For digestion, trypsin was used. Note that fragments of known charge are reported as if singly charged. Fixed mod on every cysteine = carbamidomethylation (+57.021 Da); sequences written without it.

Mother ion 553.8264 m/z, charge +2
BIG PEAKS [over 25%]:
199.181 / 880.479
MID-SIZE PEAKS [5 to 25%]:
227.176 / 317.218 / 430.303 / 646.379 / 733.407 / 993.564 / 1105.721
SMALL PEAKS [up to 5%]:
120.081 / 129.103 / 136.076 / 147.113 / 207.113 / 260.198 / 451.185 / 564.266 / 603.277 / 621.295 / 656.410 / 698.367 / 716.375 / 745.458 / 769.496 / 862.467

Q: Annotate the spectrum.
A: 120.08 imm. F; 129.10 y1-H2O; 147.11 y1; 199.18 a2; 227.18 b2; 260.20 y2; 317.22 y3; 430.30 y4; 451.19 internal FSSE; 646.38 y6; 733.41 y7; 862.47 y8-H2O; 880.48 y8; 993.56 y9

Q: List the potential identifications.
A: IIFSSEIGLK (almost certain, 99%)